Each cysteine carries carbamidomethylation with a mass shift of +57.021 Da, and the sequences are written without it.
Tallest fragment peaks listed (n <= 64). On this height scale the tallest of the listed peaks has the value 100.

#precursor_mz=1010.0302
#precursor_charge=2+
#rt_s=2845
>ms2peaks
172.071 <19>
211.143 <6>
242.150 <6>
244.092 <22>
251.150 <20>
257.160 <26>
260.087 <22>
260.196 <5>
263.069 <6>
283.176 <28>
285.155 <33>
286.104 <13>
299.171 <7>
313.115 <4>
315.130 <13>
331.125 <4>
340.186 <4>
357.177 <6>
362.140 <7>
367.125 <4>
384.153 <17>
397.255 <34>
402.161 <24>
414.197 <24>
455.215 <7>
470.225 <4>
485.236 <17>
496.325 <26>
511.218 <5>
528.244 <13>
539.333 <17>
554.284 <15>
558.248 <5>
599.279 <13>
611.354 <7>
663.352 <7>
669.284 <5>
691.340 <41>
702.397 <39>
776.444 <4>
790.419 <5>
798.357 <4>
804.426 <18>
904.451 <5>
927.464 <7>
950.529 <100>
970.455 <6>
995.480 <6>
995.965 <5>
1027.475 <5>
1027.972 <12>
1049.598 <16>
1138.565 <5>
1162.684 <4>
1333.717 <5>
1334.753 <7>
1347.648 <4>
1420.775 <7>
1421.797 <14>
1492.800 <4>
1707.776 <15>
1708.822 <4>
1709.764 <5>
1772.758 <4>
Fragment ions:
260.196	y2 +IK
397.255	y3 +H
496.325	y4 +V
611.354	y5 +D
950.529	y8 +PLE
1049.598	y9 +V
1162.684	y10 +L
1420.775	y13 +SGN
172.071	b2 +[+43.0058]-AG
285.155	b3 +L
528.244	b5 +QD
599.279	b6 +A
970.455	b10
511.218	b5-NH3
669.284	b7-NH3
257.160	a3
299.171	internal GLQ
315.130	internal QDA
331.125	internal DASG
340.186	internal PLE
357.177	internal LQD
402.161	internal QDAS
414.197	internal GLQD
455.215	internal PLED
554.284	internal PLEDV
691.340	internal PLEDVH
Match: [+43.0058]-AGLQDASGNLVPLEDVHIK
Conf.: high
Alternatives: none close
Modifications: carbamylation on the N-terminus; Elemental formula: C87H143N25O30; Calculated monoisotopic mass: 2018.0433 Da; Precursor mass error: +1.3 ppm; Intensity explained: 55%; Organism: Homo sapiens; Measured neutral mass: 2018.046 Da

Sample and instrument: Species of origin: Homo sapiens. Sample details: material: lung tissue; clinical group: lung squamous cell carcinoma tumor; method: label-free LC-MS/MS, Q Exactive, basic reversed-phase fractionation; fraction: bRPLC fraction 03. Digestion: trypsin. Fragmentation was done with HCD.